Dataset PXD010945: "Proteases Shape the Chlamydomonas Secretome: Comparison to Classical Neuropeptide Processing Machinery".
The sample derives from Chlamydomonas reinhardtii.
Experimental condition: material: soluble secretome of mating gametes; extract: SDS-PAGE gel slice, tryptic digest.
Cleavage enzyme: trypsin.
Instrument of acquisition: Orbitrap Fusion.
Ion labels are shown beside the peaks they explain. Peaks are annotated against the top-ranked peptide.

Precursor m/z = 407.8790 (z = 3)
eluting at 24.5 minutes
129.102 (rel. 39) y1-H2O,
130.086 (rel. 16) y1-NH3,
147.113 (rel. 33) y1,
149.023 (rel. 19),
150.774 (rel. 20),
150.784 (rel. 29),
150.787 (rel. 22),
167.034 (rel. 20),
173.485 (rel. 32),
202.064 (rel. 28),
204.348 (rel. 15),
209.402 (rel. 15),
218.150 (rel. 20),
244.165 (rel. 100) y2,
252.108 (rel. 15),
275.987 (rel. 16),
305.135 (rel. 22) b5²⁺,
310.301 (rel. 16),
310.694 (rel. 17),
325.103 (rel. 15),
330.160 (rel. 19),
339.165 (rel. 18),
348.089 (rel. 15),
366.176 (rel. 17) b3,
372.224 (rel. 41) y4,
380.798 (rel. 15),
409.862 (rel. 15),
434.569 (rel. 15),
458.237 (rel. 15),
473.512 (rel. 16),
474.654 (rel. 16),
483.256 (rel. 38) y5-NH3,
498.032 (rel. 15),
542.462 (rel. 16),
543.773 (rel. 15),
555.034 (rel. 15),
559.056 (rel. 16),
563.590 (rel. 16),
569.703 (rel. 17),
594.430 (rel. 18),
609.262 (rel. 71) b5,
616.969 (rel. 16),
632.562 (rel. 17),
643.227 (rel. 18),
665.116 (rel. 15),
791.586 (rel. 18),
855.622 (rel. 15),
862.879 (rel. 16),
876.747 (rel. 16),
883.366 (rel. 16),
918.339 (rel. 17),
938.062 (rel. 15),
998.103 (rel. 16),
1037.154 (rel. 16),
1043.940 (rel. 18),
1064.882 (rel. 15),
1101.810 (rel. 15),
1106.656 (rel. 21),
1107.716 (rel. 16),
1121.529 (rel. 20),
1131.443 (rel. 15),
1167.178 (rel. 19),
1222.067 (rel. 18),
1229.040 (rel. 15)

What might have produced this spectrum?
1. VEHNELQGAPK, probability 99%

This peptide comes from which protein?
SnoaL-like domain-containing protein (CHLRE_16g655650v5, A0A2K3CT81), residues 2 to 12.

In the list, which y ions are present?
y1, y2 and y4.

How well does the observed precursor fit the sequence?
+0.2 ppm, based on a calculated m/z of 407.8789.

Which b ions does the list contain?
b3 and b5.